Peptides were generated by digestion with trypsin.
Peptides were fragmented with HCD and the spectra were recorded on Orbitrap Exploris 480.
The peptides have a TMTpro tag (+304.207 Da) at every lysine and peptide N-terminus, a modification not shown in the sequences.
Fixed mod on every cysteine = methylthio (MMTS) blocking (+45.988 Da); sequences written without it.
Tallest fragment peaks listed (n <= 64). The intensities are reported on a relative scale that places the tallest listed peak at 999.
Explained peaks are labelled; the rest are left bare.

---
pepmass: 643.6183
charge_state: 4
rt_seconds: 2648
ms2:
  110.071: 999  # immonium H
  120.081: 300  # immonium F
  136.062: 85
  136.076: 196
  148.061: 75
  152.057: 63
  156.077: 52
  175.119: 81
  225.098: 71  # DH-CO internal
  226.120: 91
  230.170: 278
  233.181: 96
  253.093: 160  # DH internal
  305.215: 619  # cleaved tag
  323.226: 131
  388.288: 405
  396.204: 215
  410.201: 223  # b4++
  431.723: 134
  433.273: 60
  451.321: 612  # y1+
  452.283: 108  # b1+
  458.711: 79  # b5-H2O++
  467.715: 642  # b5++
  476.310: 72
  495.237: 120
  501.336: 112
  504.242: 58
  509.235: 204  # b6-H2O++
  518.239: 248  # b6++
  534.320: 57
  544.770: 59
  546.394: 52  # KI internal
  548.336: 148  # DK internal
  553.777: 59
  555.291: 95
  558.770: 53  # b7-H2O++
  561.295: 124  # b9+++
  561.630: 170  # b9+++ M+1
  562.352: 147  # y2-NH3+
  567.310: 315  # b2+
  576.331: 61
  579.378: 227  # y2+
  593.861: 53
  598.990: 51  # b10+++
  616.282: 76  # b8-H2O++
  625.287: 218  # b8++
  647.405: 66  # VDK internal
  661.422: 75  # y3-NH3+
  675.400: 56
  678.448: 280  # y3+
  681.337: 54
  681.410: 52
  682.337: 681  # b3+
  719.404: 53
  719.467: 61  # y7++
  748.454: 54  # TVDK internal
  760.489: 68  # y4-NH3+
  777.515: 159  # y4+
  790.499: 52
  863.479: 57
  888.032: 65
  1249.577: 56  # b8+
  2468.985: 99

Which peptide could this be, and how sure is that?
FDDHDTVDKIVVQK (confidence 99%)

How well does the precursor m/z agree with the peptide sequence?
The calculated m/z comes out at 643.6204, for an error of -3.3 ppm.